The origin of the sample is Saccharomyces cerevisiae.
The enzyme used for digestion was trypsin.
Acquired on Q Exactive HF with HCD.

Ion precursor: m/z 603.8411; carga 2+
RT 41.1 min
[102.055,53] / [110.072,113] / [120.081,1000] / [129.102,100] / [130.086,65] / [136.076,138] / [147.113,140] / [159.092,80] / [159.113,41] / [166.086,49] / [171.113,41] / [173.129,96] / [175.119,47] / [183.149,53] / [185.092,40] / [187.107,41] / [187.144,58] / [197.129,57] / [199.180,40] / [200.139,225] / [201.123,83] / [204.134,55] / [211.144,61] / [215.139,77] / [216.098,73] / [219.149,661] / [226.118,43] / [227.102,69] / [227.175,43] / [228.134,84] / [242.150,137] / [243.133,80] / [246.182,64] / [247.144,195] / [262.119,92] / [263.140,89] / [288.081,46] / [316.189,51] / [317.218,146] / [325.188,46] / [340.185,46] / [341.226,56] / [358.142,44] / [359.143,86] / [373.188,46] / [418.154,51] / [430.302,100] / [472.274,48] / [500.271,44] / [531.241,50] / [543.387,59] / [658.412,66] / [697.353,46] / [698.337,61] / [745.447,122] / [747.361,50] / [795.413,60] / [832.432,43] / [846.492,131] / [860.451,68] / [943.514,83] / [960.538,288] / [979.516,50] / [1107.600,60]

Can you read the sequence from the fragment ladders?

The precursor at m/z 603.8411 with charge 2+ has a neutral mass of 1205.668 Da.

y-ion series, C-terminus onward, starting at 19.018 (water plus a proton):
y1 147.113: +128.095 = K
y2 246.182: +99.069 = V
y3 317.218: +71.036 = A
y4 430.302: +113.084 = L/I
y5 543.387: +113.085 = L/I
y6 658.412: +115.025 = D
y7 745.447: +87.035 = S
y8 846.492: +101.045 = T
y9 960.538: +114.046 = N
y10 1107.600: +147.062 = F
Step from the last y ion to MH+: 99.07 = V

The match is the peptide VFNTSDILAVK. Its calculated mass is 1205.666 Da. The steps do not tell L from I, so the letters chosen there are not shown by the ladders.

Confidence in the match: 99%
What each peak is:
immonium F	120.081
y1-H2O	129.102
y1-NH3	130.086
y1	147.113
internal AV	171.113
internal IL-CO	199.180
internal NT	216.098
a2	219.149
internal IL	227.175
y2	246.182
b2	247.144
internal FN	262.119
y3	317.218
internal NTSD	418.154
y4	430.302
y5	543.387
y6	658.412
y7	745.447
y8	846.492
y9-NH3	943.514
y9	960.538
y10	1107.600